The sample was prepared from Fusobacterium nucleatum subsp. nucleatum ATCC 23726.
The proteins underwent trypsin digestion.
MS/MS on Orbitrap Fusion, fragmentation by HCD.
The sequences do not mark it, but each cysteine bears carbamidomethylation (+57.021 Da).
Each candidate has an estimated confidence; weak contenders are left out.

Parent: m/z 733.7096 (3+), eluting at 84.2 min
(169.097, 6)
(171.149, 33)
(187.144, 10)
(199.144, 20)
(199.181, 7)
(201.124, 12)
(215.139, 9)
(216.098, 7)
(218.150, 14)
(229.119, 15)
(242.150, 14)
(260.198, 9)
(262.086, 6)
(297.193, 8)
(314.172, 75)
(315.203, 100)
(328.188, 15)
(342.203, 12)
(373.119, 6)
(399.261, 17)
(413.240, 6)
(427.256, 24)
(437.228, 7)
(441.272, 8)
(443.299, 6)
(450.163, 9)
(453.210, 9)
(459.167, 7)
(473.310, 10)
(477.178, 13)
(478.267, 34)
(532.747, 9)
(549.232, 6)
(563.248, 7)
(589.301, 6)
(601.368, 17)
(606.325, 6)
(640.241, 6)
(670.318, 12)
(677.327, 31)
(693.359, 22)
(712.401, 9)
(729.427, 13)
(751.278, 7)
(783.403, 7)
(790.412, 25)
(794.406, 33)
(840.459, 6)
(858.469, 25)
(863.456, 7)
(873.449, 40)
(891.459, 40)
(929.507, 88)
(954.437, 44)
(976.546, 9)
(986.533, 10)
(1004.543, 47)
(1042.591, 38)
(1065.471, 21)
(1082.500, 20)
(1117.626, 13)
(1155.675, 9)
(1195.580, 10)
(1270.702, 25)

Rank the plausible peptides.
KVGNYDITLLQCTSQYPAK
Estimated confidence: secure, 99%

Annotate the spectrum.
y3: 315.203
b9: 1004.543
y8: 954.437
b8: 891.459
b8-H2O: 873.449
y4: 478.267
y7: 794.406
b6: 677.327
b7: 790.412
y6: 693.359
y9-NH3: 1065.471
y9: 1082.500
internal-DI: 229.119
internal-LQ: 242.150
y2: 218.150
internal-QCTS: 477.178
b10: 1117.626
y2-NH3: 201.124
internal-IT-CO: 187.144
b9-H2O: 986.533
y10: 1195.580
internal-IT: 215.139
y9-H2O++: 532.747
a9: 976.546
internal-GNYD: 450.163
y3-H2O: 297.193
b8-H2O++: 437.228
internal-SQ: 216.098
y5-NH3: 589.301
internal-CT: 262.086
internal-PA: 169.097
y5: 606.325

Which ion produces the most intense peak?
Ion: y3. m/z: 315.203. Corresponds to the last 3 residues (PAK), charge 1+.

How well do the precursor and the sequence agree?
The deviation from the calculated m/z of 733.7087 is +1.3 ppm.

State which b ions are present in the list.
b6, b7, b8, b9 and b10.

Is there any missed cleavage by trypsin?
It contains 1, located after K1.